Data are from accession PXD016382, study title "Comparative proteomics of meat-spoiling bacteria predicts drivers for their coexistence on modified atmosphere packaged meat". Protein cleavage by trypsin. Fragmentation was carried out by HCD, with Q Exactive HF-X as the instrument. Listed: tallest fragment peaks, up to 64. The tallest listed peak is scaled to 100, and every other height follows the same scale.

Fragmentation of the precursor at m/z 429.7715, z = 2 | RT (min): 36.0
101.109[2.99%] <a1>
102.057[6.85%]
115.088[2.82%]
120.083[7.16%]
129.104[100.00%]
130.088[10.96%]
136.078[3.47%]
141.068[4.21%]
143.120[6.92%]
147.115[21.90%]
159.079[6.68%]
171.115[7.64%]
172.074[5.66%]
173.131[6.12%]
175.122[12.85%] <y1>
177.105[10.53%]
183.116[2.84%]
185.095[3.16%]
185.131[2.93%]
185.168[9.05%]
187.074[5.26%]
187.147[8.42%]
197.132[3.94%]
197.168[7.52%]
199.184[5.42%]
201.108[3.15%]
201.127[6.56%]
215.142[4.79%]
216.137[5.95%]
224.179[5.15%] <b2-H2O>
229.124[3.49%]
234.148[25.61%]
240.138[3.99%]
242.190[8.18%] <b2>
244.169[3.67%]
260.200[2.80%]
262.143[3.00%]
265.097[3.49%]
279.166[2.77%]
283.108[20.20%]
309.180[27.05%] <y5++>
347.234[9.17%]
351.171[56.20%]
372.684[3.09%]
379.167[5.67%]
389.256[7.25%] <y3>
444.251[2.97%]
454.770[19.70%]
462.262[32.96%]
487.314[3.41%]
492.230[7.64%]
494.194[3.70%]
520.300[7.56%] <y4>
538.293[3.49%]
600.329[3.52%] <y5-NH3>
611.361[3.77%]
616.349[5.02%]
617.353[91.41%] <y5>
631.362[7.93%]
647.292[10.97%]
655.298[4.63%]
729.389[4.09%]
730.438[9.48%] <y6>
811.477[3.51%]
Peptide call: KLPMLTR [high, 95%]
Modifications: none
Formula: C38H71N11O9S
Calculated monoisotopic mass: 857.5157 Da
Precursor mass error: +14.8 ppm
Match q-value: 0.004
Order taken from the database: L5-T6